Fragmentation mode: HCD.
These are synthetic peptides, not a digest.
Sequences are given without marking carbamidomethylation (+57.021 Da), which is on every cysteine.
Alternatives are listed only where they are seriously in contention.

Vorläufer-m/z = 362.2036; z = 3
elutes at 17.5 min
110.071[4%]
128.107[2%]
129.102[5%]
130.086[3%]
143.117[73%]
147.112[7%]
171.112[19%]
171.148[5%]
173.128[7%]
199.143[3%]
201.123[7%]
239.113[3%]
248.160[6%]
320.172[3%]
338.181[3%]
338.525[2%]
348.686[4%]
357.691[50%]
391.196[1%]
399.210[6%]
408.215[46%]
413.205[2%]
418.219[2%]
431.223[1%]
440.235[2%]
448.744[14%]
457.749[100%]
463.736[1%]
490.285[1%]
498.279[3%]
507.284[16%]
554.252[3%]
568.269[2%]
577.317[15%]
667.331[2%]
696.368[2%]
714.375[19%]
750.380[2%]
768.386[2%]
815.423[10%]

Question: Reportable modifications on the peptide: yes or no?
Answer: No, there is none to report.

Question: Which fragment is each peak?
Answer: {"147.112": "y1 +K", "248.160": "y2 +T", "490.285": "y4 +EI", "577.317": "y5 +S", "714.375": "y6 +H", "357.691": "y6++", "815.423": "y7 +T", "408.215": "y7++", "457.749": "y8++ +V", "507.284": "y9++ +V", "338.525": "y9+++", "171.112": "b2 +AV", "129.102": "y1-H2O", "130.086": "y1-NH3", "696.368": "y6-H2O", "348.686": "y6-H2O++", "399.210": "y7-H2O++", "448.744": "y8-H2O++", "498.279": "y9-H2O++", "143.117": "a2", "171.148": "VV-CO internal", "173.128": "VT-CO internal", "199.143": "VV internal", "201.123": "VT internal", "239.113": "TH internal", "320.172": "VTH-H2O internal", "338.181": "VTH internal", "110.071": "immonium H"}

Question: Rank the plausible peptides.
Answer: AVVTHSEITK (confidence 99%)